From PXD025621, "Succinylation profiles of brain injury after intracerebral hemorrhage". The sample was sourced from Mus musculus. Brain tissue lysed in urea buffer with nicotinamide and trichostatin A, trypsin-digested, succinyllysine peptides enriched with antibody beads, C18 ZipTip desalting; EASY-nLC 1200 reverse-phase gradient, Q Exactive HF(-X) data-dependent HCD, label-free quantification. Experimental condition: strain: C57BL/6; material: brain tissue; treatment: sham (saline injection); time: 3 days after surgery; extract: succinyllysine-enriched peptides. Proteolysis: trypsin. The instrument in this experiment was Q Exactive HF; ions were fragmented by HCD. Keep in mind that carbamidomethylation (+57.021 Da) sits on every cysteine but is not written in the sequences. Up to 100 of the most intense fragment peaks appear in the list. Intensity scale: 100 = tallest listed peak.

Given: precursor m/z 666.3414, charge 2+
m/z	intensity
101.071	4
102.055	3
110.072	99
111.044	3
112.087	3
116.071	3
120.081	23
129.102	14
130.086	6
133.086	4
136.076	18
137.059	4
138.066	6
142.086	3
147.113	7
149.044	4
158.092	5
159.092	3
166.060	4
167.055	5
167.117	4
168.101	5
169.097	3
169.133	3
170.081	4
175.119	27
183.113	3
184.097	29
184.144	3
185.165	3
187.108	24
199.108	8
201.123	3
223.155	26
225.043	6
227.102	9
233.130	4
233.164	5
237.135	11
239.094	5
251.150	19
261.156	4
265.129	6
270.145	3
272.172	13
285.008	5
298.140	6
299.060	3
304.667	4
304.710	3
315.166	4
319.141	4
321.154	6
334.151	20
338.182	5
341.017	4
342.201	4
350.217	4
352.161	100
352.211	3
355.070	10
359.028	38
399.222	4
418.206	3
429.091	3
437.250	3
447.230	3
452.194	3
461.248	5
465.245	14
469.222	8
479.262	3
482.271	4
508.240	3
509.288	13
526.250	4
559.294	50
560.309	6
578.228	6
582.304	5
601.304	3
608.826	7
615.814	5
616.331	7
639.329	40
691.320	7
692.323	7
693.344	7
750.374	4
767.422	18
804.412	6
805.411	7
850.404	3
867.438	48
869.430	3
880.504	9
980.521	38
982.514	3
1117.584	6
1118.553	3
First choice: DVHIK(+100.02)GIMYR
ID confidence: 99%
Mods: succinylation on K5; Chemical formula: C59H94N16O17S; Calculated mass: 1330.6704 Da; Backbone bonds with an ion: 9 of 9
Fragment annotation: 175.119 -> y(1) +R; 338.182 -> y(2) +Y; 469.222 -> y(3) +M; 582.304 -> y(4) +I; 639.329 -> y(5) +G; 867.438 -> y(6) +K(+100.02); 980.521 -> y(7) +I; 1117.584 -> y(8) +H; 559.294 -> y(8)++; 608.826 -> y(9)++ +V; 352.161 -> b(3) +DVH; 465.245 -> b(4) +I; 750.374 -> b(6) +K(+100.02)G; 158.092 -> y(1)-NH3; 321.154 -> y(2)-NH3; 452.194 -> y(3)-NH3; 850.404 -> y(6)-NH3; 334.151 -> b(3)-H2O; 447.230 -> b(4)-H2O; 187.108 -> a(2); 437.250 -> a(4); 223.155 -> internal HI-CO; 237.135 -> internal VH; 251.150 -> internal HI; 342.201 -> internal IK(+100.02); 350.217 -> internal VHI; 399.222 -> internal IK(+100.02)G; 479.262 -> internal HIK(+100.02); 110.072 -> Imm-H; 112.087 -> Imm-R-NH3; 136.076 -> Imm-Y